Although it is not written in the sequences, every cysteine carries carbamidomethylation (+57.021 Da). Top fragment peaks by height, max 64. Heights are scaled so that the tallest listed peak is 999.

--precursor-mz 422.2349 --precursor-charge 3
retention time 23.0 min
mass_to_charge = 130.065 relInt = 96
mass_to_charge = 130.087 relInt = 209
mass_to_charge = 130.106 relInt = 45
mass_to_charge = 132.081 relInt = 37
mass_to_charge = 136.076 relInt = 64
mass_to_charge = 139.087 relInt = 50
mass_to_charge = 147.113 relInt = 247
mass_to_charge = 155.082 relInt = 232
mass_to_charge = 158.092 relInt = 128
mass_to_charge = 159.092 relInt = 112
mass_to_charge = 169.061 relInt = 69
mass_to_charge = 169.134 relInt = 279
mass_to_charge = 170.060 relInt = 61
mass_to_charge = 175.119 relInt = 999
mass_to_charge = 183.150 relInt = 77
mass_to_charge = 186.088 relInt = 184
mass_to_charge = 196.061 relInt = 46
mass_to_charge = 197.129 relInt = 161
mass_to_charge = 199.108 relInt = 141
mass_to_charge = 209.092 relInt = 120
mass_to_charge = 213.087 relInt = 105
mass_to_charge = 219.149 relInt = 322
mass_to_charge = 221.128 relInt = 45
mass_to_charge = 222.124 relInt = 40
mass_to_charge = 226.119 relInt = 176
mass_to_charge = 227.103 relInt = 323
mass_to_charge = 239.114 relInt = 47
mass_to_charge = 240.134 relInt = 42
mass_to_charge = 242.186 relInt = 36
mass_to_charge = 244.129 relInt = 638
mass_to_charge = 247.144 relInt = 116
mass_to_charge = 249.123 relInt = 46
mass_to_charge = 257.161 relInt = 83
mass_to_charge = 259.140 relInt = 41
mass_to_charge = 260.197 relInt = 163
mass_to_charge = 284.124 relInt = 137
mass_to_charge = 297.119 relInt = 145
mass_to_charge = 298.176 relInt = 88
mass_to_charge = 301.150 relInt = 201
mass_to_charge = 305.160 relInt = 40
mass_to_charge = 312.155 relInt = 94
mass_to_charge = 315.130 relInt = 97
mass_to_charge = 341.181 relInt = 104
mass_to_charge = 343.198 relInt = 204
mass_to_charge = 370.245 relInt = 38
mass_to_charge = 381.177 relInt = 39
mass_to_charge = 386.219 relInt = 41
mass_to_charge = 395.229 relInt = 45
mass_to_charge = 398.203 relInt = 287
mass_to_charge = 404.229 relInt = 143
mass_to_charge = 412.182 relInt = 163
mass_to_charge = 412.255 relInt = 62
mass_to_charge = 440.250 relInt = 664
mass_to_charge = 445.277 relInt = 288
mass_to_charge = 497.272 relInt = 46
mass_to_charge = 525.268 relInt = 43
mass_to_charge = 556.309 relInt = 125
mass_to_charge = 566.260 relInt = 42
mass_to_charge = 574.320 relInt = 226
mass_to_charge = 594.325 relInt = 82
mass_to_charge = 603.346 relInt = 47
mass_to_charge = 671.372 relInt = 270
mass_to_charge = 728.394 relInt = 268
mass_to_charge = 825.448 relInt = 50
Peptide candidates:
#1 KDPVPGPEGQLK	near certain
Mods: none
Formula: C56H93N15O18
Calculated monoisotopic mass: 1263.6823 Da
Intensity explained: 60%
Protein: Nucleobindin-1 (NUCB1, A0A3Q2KN19)
Residues: 424-435
Species: Equus caballus
Fragment assignments: 147.11 (y1); 260.20 (y2); 445.28 (y4); 574.32 (y5); 671.37 (y6); 728.39 (y7); 825.45 (y8); 244.13 (b2); 341.18 (b3); 440.25 (b4); 594.33 (b6); 130.09 (y1-NH3); 242.19 (y2-H2O); 370.25 (y3-H2O); 556.31 (y5-H2O); 226.12 (b2-H2O); 227.10 (b2-NH3); 412.26 (a4); 155.08 (int PG); 158.09 (int GQ-CO); 169.13 (int PV-CO); 186.09 (int GQ); 197.13 (int PV); 213.09 (int DP); 284.12 (int GPE); 297.12 (int EGQ-H2O); 312.16 (int DPV); 315.13 (int EGQ); 381.18 (int PGPE); 412.18 (int PEGQ); 525.27 (int PEGQL); 566.26 (int PGPEGQ)

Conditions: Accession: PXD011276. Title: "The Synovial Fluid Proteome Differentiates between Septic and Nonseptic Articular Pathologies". Sample source (organism): Equus caballus. Conditions of this sample: material: synovial fluid; health: healthy; collection: post mortem, abattoir; extract: ProteoMiner low-abundance protein enrichment, on-bead tryptic digest. The proteins had been digested by trypsin. Spectra from Q Exactive.